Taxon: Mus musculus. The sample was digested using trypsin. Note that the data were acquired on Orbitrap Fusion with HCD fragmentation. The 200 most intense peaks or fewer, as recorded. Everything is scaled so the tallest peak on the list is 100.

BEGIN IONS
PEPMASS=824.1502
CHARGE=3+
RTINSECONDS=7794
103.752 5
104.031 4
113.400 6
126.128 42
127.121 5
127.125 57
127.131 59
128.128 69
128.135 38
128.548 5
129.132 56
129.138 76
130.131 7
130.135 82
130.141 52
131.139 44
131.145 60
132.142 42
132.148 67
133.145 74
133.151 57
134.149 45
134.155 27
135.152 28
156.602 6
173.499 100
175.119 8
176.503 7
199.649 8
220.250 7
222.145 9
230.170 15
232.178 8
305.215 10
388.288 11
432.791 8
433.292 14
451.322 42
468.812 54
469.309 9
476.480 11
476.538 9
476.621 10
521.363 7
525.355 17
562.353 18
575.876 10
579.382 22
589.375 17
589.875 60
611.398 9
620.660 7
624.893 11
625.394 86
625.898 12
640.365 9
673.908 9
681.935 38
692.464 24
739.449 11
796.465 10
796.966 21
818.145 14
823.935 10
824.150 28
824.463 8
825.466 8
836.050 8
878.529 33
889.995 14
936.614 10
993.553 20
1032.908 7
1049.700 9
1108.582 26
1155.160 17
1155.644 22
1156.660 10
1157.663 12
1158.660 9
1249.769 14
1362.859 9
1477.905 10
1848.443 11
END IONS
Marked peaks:
y1: 451.322
y2: 579.382
y3: 692.464
y5: 878.529
y6: 993.553
y7: 1108.582
b3^2+: 433.292
b4: 936.614
b4^2+: 468.812
b5: 1049.700
b5^2+: 525.355
b6^2+: 589.875
b7: 1249.769
b7^2+: 625.394
b8: 1362.859
b8^2+: 681.935
b9: 1477.905
b9^2+: 739.449
b10^2+: 796.966
b12^2+: 889.995
y2-NH3: 562.353
p-H2O^3+: 818.145
p^3+: 824.150
cleaved tag: 305.215
reporter ion: 126.128
reporter ion: 127.121
reporter ion: 127.125
reporter ion: 127.131
reporter ion: 128.128
reporter ion: 128.135
reporter ion: 129.132
reporter ion: 129.138
reporter ion: 130.131
reporter ion: 130.135
reporter ion: 130.141
reporter ion: 131.139
reporter ion: 131.145
reporter ion: 132.142
reporter ion: 132.148
reporter ion: 133.145
reporter ion: 133.151
reporter ion: 134.149
reporter ion: 134.155
reporter ion: 135.152
b4^2+ M+1: 469.309
b7^2+ M+1: 625.898
Assignment: [TMTpro]-K[TMTpro]GAAIEALN[Deamidated]DGELQK[TMTpro]
Confidence: near certain
Mods: a TMTpro tag on the N-terminus, a TMTpro tag on K1, deamidation on N9 and a TMTpro tag on K15 | Formula: C90[13C]21H187N21[15N]6O34 | Monoisotopic mass: 2469.4260 Da | Share of listed intensity explained: 78% | Backbone bonds with an ion: 11 of 14 | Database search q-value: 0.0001 | Observed mass: 2469.429 Da